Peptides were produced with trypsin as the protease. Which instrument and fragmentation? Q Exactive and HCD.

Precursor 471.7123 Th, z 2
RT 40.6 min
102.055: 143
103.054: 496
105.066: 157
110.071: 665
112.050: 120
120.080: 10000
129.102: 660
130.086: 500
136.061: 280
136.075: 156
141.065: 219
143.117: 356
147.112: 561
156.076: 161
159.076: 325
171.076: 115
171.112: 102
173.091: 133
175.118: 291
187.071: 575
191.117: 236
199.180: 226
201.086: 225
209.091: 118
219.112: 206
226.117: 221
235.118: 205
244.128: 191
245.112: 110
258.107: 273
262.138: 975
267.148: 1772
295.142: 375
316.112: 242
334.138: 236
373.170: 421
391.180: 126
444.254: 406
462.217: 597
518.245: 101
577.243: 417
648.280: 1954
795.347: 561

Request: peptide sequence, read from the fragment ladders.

The precursor appears at m/z 471.7123 with charge 2+; its neutral mass is 941.410 Da.

Starting from water plus a proton (19.018), the y series reads from the C-terminus:
y1 147.112: +128.094 = K
y2 262.138: +115.026 = D
y3 391.180: +129.042 = E
y4 462.217: +71.037 = A
y5 577.243: +115.026 = D
y6 648.280: +71.037 = A
y7 795.347: +147.067 = F
Going from the last y ion to the whole peptide (MH+): 147.07 = F

The matched peptide is FFADAEDK, calculated mass 941.413 Da.

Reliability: firm, 99%
Peak annotations: {"Imm-F": 120.080, "y6": 648.280, "a2": 267.148, "y2": 262.138, "y1-H2O": 129.102, "y4": 462.217, "AD internal": 187.071, "y1": 147.112, "y7": 795.347, "y1-NH3": 130.086, "y3-H2O": 373.170, "y5": 577.243, "b2": 295.142, "AD-CO internal": 159.076, "ADA internal": 258.107, "DAE internal": 316.112, "FAD internal": 334.138, "FA-CO internal": 191.117, "AE internal": 201.086, "FA internal": 219.112, "y2-H2O": 244.128, "Imm-E": 102.055, "AE-CO internal": 173.091, "y3": 391.180, "y2-NH3": 245.112}